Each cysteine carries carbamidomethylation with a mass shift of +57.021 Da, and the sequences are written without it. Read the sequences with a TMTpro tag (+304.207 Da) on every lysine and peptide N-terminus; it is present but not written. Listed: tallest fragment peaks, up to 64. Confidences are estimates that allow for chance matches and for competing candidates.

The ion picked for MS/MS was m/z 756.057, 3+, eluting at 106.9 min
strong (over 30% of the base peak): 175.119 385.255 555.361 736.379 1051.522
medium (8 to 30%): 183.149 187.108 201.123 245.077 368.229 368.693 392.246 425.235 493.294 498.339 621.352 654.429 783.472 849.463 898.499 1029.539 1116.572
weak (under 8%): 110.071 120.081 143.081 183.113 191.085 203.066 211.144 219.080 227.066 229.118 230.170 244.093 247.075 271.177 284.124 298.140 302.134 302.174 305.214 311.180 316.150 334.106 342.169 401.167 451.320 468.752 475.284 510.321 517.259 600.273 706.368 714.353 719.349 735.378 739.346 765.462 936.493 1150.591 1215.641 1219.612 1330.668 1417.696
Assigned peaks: 175.12: y1, 183.11: int. LS-18, 183.15: int. IP-28, 187.11: int. VS, 191.09: int. SM-28, 201.12: int. LS, 203.07: int. SD, 211.14: int. IP, 219.08: int. SM, 227.07: int. DE-18, 229.12: int. DL, 244.09: int. QD, 245.08: int. DE, 247.08: int. MD, 271.18: y2-17, 284.12: int. SDV-18, 298.14: int. DLS-18, 302.13: int. SDV, 305.21: cleaved tag, 316.15: int. DLS, 334.11: int. SMD, 368.23: y3-17, 385.26: y3, 392.25: b1, 401.17: int. DEVG, 475.28: b2-18, 493.29: b2, 498.34: y4, 555.36: y5, 621.35: b3, 654.43: y6, 719.35: b4-17, 736.38: b4, 765.46: y7-18, 783.47: y7, 849.46: b5, 898.50: y8, 936.49: b6, 1029.54: y9, 1051.52: b7, 1116.57: y10, 1150.59: b8, 1215.64: y11, 1219.61: b9-18, 1330.67: y12, 1417.70: y13
Proposed peptide: STQDLSDVSMDEVGIPLR - firm
Mods: only the fixed ones | Chemical formula: C89[13C]7H161N23[15N]2O35S | Intensity explained: 87% | Bonds covered: 16 of 17 | From protein: Sorbin and SH3 domain-containing protein 1 (SORBS1, Q9BX66) | Measured neutral mass: 2265.149 Da

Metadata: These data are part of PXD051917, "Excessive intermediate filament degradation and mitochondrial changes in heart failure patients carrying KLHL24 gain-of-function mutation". Sample organism: Homo sapiens. Digested with trypsin. Fragmentation was carried out by HCD, with Orbitrap Exploris 480 as the instrument.